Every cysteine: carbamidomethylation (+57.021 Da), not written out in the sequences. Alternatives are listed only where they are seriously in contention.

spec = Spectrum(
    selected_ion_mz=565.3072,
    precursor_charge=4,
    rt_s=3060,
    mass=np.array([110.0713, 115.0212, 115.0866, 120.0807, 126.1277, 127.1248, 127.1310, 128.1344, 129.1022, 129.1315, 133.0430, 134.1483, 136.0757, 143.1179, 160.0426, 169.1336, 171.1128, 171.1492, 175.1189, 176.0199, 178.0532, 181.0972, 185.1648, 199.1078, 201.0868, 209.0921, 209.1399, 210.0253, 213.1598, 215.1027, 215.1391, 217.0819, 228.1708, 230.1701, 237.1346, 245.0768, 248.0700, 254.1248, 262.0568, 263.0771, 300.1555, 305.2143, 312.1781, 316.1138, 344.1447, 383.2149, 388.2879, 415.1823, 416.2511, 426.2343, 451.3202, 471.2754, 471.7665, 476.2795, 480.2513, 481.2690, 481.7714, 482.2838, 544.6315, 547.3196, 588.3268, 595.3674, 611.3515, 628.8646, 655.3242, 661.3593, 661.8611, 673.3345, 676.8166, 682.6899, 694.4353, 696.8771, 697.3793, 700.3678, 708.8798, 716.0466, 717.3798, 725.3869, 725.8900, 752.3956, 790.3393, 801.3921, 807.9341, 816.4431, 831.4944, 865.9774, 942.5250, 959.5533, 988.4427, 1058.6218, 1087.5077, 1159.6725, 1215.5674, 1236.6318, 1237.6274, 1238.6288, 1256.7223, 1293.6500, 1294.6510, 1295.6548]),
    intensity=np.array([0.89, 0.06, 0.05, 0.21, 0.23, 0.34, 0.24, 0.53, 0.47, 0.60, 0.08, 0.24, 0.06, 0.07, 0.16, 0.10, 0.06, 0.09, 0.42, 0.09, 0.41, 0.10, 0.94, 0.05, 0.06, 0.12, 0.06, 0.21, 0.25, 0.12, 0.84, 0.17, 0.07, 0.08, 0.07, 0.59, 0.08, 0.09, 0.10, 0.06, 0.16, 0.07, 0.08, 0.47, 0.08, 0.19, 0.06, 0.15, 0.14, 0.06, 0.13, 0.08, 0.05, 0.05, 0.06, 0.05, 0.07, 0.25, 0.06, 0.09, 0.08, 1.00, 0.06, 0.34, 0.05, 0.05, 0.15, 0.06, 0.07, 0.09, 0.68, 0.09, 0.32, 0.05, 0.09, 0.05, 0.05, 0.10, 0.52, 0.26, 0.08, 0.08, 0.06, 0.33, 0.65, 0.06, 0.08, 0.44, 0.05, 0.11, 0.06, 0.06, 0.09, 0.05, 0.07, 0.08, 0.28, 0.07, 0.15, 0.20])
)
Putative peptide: IVDEAVKSCPTVQHVLVAHR
Probability: 99%
Modifications: only the fixed ones; Formula: C98H164N30O29S; Calculated monoisotopic mass: 2257.2001 Da; Mass error: -0.2 ppm; Matched intensity: 54%; Cleavages seen: 16 of 19; Taxon: Mus musculus; Stretches of unproven order: I1-V2, D3-A5
Peak annotations: H immonium at 110.0713, C(cam) immonium at 133.0430, AV-28 internal at 143.1179, AV internal at 171.1128, y1 at 175.1189, PT-18 internal at 181.0972, a2 at 185.1648, PT internal at 199.1078, EA internal at 201.0868, HV-28 internal at 209.1399, b2 at 213.1598, VD internal at 215.1027, DE-28 internal at 217.0819, VK internal at 228.1708, HV internal at 237.1346, DE internal at 245.0768, SC internal at 248.0700, EAV internal at 300.1555, y2 at 312.1781, DEA internal at 316.1138, VDE internal at 344.1447, y3 at 383.2149, VDEA internal at 415.1823, y7^2 at 416.2511, PTVQ internal at 426.2343, y8-17^2 at 471.7665, y4 at 482.2838, y14^3 at 544.6315, y5 at 595.3674, y11^2 at 628.8646, y18^3 at 682.6899, y6 at 694.4353, y12-17^2 at 700.3678, y12^2 at 708.8798, y13^2 at 752.3956, y14-17^2 at 807.9341, y14^2 at 816.4431, y7 at 831.4944, y15^2 at 865.9774, y8-17 at 942.5250, y8 at 959.5533, y9 at 1058.6218, y10 at 1159.6725, y11 at 1256.7223

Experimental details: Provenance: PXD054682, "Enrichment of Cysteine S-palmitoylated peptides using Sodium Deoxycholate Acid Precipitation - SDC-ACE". Organisms in this study: Acyrthosiphon pisum and Mus musculus. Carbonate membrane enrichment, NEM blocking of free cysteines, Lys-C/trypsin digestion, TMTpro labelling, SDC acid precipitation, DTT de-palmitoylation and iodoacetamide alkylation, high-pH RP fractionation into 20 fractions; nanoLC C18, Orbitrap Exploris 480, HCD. Recorded for this sample: material: tissue membrane protein fraction (pooled TMT mix of six tissues); tmt channels: kidney, heart, brain, liver, brown adipose tissue, white adipose tissue (2 replicates each), tissue mixture; extract: SDC-ACE enriched de-palmitoylated peptides; method: TMTpro labelling, high pH RP fractionation, Orbitrap Exploris 480, HCD; fraction: high pH fraction 02. Proteins were proteolysed with trypsin. For these spectra the fragmentation method was HCD.